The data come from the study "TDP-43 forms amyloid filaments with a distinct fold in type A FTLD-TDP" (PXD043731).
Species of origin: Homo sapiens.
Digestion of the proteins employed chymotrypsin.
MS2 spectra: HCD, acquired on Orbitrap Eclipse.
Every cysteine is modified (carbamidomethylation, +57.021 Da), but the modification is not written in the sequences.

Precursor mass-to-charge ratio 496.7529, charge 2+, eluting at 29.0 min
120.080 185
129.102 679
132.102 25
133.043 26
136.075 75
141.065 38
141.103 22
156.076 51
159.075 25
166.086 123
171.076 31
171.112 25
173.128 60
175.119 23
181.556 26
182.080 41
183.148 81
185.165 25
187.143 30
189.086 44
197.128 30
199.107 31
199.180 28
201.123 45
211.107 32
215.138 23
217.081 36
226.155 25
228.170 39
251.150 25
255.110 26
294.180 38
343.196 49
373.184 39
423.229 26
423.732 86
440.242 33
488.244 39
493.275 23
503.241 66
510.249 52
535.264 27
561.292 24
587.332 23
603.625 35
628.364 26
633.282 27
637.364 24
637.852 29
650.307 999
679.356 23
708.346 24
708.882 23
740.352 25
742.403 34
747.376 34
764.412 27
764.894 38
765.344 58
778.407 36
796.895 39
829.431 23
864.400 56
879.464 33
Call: KVDPRACF
Certainty: 99%
Not ruled out: none
Mods: only the fixed ones
Theoretical neutral mass: 991.4909 Da
Intensity explained: 38%
Cleavages seen: 4 of 7
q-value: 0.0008
Observed mass: 991.491 Da
Order not shown by the fragments: P4-C7
Matched peaks:
120.080 185 imm. F
129.102 679 ?
132.102 25 ?
133.043 26 imm. C(cam)
136.075 75 ?
141.065 38 ?
141.103 22 ?
156.076 51 ?
159.075 25 ?
166.086 123 y1+
171.076 31 ?
171.112 25 ?
173.128 60 ?
175.119 23 ?
181.556 26 ?
182.080 41 ?
183.148 81 ?
185.165 25 ?
187.143 30 ?
189.086 44 ?
197.128 30 ?
199.107 31 ?
199.180 28 ?
201.123 45 ?
211.107 32 ?
215.138 23 ?
217.081 36 ?
226.155 25 ?
228.170 39 b2+
251.150 25 ?
255.110 26 ?
294.180 38 ?
343.196 49 b3+
373.184 39 ?
423.229 26 ?
423.732 86 ?
440.242 33 ?
488.244 39 parent-NH3++
493.275 23 ?
503.241 66 ?
510.249 52 ?
535.264 27 ?
561.292 24 ?
587.332 23 ?
603.625 35 ?
628.364 26 ?
633.282 27 y5-NH3+
637.364 24 ?
637.852 29 ?
650.307 999 y5+
679.356 23 ?
708.346 24 ?
708.882 23 ?
740.352 25 ?
742.403 34 ?
747.376 34 ?
764.412 27 ?
764.894 38 ?
765.344 58 ?
778.407 36 ?
796.895 39 ?
829.431 23 ?
864.400 56 y7+
879.464 33 ?